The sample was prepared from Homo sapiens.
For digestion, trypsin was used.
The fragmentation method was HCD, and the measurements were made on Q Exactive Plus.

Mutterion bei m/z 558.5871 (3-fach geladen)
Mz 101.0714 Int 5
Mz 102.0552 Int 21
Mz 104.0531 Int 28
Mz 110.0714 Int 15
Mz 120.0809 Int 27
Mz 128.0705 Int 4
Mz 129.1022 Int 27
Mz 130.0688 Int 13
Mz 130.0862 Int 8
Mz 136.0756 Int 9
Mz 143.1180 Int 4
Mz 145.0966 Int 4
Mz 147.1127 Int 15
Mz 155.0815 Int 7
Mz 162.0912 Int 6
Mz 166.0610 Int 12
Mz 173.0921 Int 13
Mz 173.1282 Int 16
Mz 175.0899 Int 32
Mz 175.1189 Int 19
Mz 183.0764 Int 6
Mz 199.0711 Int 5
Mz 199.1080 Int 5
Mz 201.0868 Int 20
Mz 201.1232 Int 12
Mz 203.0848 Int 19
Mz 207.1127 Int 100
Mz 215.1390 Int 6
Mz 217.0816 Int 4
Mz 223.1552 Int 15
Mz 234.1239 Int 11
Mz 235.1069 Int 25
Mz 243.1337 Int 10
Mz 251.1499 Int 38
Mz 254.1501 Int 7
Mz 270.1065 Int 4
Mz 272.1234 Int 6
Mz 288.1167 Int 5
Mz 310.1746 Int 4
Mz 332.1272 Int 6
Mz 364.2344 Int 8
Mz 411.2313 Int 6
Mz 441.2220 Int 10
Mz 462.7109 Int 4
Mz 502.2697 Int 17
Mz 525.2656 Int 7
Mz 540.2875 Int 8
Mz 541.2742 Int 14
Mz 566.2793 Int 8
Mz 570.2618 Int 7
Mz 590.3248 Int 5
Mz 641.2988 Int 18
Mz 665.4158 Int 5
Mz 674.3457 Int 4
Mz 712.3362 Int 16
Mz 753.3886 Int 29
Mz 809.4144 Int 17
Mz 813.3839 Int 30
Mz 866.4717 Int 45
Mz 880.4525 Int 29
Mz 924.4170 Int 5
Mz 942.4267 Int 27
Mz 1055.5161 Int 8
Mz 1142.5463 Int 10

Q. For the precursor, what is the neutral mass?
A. Multiplying (m/z − 1.00728) by 3 gives a neutral mass of 1672.739 Da.

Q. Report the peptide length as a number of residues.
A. A total of 15 residues.

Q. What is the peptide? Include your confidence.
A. MAEAESLETAAEHER
How sure: very high

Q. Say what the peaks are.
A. 102.06 = imm(E); 104.05 = imm(M); 110.07 = imm(H); 175.09 = a2+; 175.12 = y1+; 203.08 = b2+; 270.11 = internal AES-H2O; 272.12 = internal AEA; 288.12 = internal AES; 332.13 = b3+; 441.22 = y3+; 462.71 = y8-H2O++; 570.26 = y4+; 641.30 = y5+; 712.34 = y6+; 813.38 = y7+; 924.42 = y8-H2O+; 942.43 = y8+; 1055.52 = y9+; 1142.55 = y10+

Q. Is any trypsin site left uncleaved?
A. Count: 0.

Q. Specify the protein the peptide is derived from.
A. Exocyst complex component 6B (EXOC6B, Q9Y2D4), residues 6 to 20.